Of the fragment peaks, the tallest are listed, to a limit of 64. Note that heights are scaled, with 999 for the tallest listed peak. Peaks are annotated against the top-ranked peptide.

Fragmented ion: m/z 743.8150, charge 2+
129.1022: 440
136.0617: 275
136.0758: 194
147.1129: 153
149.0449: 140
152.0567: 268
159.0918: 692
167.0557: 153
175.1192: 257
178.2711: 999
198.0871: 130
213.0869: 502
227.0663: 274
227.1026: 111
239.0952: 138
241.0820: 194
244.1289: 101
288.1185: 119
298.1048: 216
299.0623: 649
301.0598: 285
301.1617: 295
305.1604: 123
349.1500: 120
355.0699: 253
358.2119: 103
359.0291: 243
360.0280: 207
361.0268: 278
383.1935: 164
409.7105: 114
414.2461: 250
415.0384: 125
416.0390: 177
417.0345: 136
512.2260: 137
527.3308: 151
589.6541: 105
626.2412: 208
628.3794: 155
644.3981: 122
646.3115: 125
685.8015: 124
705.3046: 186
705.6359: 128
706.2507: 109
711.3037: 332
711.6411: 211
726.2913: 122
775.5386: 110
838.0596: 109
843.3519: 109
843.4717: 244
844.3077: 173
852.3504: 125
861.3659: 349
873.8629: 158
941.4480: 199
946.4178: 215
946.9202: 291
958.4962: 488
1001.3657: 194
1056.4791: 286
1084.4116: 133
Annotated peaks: 175.12 [y1]; 512.23 [y4]; 941.45 [y8]; 1056.48 [y9]; 301.16 [y3-H3PO4]; 414.25 [y4-H3PO4]; 527.33 [y5-H3PO4]; 628.38 [y6-H3PO4]; 843.47 [y8-H3PO4]; 958.50 [y9-H3PO4]; 227.07 [b2-H2O]; 844.31 [b7-H2O]; 159.09 [immonium W]
Best candidate: [Acetyl]-SDWDTNTIIGS[Phospho]R
Estimated confidence: near certain, 99%
PTMs: acetylation on the N-terminus and phosphorylation on S11; Chemical formula: C59H92N17O26P; Calculated mass: 1485.6137 Da; Order taken from the database: S1-W3, T5-I8, I9-S11

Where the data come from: Species listed for the study: Saccharomyces cerevisiae and Homo sapiens. Conditions of this sample: extract: phosphopeptides (Fe(III)-IMAC enrichment). The instrument in this experiment was Orbitrap Fusion Lumos.